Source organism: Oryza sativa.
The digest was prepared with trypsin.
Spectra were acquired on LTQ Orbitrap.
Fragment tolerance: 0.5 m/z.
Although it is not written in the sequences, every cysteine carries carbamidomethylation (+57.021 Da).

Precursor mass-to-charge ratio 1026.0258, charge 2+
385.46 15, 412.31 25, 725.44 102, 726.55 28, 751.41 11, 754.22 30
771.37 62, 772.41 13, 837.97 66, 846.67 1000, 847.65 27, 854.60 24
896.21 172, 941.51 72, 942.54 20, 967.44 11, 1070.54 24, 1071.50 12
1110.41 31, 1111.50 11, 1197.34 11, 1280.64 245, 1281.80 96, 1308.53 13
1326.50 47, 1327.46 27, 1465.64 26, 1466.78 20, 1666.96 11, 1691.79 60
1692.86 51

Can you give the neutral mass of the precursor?
2050.037 Da. Working: subtract the proton mass 1.00728 from the m/z, then multiply by 2.

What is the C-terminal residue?
That is arginine (R).

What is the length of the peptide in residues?
The peptide has 18 residues.

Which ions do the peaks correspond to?
725.44,y6
854.60,y7 +E
941.51,y8 +S
1070.54,y9 +E
1280.64,y11 +PL
1465.64,y13 +GQ
1691.79,y15 +PE
846.67,y15 2+
896.21,y16 2+ +V
771.37,b7
1110.41,b10 +PLE
1326.50,b12 +SE
754.22,b7-NH3
726.55,y6 13C
772.41,b7 13C
942.54,y8 13C
1071.50,y9 13C
1111.50,b10 13C
1281.80,y11 13C
1327.46,b12 13C
1466.78,y13 13C
1692.86,y15 13C

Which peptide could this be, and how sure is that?
  IFVPEGQPLESEPNEPLR [99%]

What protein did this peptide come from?
Pyruvate decarboxylase 2 (PDC2, Q10MW3), residues 392 to 409 (shared; other genes: 1).

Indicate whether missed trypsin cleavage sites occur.
Zero missed sites.

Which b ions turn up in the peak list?
b7, b10 and b12.

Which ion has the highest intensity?
m/z 846.67 is assigned as y15 2+, that is, the last 15 residues (PEGQPLESEPNEPLR), charge 2+.